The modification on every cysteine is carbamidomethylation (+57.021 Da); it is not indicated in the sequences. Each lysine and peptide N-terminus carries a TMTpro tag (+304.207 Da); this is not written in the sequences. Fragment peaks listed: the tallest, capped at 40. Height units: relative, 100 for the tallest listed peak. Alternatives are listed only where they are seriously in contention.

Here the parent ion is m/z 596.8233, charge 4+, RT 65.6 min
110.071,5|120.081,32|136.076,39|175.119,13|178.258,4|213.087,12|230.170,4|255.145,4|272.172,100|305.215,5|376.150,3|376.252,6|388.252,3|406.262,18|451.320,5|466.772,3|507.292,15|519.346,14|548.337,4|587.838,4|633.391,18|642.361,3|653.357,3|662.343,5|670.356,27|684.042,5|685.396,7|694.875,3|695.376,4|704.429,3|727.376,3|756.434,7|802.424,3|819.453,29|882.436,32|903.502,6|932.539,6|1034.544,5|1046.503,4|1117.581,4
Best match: TLNADLM(ox)MFAHKDPR
Confidence in the match: fairly confident, 85%
Other possibilities: TLNADLMM(ox)FAHKDPR (doubtful, 10%)
Same sequence; the site is what is uncertain.
Modified residues: oxidation on M7; Elemental formula: C92[13C]14H172N24[15N]4O29S2; Monoisotopic mass: 2383.2638 Da; Precursor error: +0.1 ppm; Share of listed intensity explained: 61%; Backbone bonds with an ion: 10 of 14; Protein match: Laminin subunit alpha-2 (Lama2, Q60675); Position in protein: 246-260; Observed mass: 2383.264 Da; Order not fixed by the main ion series: F9-D13
Explained peaks (best match):
175.119  y1
272.172  y2
587.838  y7 2+
653.357  y8 2+
406.262  b1
519.346  b2
633.391  b3
704.429  b4
819.453  b5
932.539  b6
255.145  y2-NH3
802.424  b5-NH3
213.087  int(DP)
548.337  int(KD)
685.396  int(HKD)
756.434  int(AHKD)
110.071  Imm-H
120.081  Imm-F
305.215  intact tag

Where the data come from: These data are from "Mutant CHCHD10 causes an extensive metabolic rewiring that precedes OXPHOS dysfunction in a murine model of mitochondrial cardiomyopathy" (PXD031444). The analysed material came from Mus musculus. Experimental condition: material: heart. Peptides were produced with trypsin as the protease. Fragmentation: HCD; instrument: Orbitrap Fusion Lumos.